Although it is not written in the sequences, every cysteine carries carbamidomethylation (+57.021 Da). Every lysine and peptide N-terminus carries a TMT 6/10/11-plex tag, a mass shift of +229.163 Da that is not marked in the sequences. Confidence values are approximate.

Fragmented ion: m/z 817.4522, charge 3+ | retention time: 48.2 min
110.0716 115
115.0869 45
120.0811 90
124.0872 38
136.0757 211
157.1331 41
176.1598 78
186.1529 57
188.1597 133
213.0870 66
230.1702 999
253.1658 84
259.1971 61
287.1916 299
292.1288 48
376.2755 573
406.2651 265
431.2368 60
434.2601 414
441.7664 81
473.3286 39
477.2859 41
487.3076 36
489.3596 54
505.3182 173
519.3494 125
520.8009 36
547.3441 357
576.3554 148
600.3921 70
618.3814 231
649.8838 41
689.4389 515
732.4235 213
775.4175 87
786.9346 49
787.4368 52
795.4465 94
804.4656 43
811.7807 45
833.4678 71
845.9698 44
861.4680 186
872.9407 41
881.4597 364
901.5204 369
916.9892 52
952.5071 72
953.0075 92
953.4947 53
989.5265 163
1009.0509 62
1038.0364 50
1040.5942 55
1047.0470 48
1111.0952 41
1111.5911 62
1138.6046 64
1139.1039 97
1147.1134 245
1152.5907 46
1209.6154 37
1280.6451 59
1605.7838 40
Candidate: GFLANEQYGALRPDLAEK (0.99)
PTMs: only the fixed ones; Share of listed intensity explained: 82%; Bonds covered: 16 of 17; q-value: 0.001; Protein match: 5'(3')-deoxyribonucleotidase, cytosolic type (Nt5c, Q9JM14); Residues: 45-62
Peak annotations:
110.0716 115 n/a
115.0869 45 n/a
120.0811 90 immonium F
124.0872 38 n/a
136.0757 211 immonium Y
157.1331 41 n/a
176.1598 78 n/a
186.1529 57 n/a
188.1597 133 n/a
213.0870 66 PD internal
230.1702 999 whole tag
253.1658 84 y2^2+
259.1971 61 a1
287.1916 299 b1
292.1288 48 QY internal
376.2755 573 y1
406.2651 265 a2
431.2368 60 n/a
434.2601 414 b2
441.7664 81 n/a
473.3286 39 n/a
477.2859 41 n/a
487.3076 36 y2-18
489.3596 54 n/a
505.3182 173 y2
519.3494 125 a3
520.8009 36 y7-17^2+
547.3441 357 b3
576.3554 148 y3
600.3921 70 n/a
618.3814 231 b4
649.8838 41 y10^2+
689.4389 515 y4
732.4235 213 b5
775.4175 87 b12^2+
786.9346 49 y12-17^2+
787.4368 52 y5-17
795.4465 94 y12^2+
804.4656 43 y5
811.7807 45 prec-17^3+
833.4678 71 a6
845.9698 44 n/a
861.4680 186 b6
872.9407 41 b14-17^2+
881.4597 364 b14^2+
901.5204 369 y6
916.9892 52 y14^2+
952.5071 72 y15^2+
953.0075 92 y15^2+ isotope
953.4947 53 n/a
989.5265 163 b7
1009.0509 62 y16^2+
1038.0364 50 b17^2+
1040.5942 55 y7-17
1047.0470 48 n/a
1111.0952 41 n/a
1111.5911 62 n/a
1138.6046 64 n/a
1139.1039 97 n/a
1147.1134 245 n/a
1152.5907 46 b8
1209.6154 37 b9
1280.6451 59 b10
1605.7838 40 n/a

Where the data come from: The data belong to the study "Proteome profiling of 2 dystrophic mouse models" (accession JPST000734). The sample analysed here came from Mus musculus. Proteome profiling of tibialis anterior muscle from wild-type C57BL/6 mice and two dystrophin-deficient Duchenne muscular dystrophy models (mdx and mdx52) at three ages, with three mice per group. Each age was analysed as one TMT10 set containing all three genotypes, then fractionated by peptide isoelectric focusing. Experimental condition: strain: C57BL/6 background; material: tibialis anterior muscle; health: mixed: healthy and Duchenne muscular dystrophy models; multiplexed genotypes: wild type, mdx, mdx52 (3 mice each); fraction: IEF fraction 64. Protease: trypsin. Fragmentation was carried out by HCD, with Q Exactive as the instrument.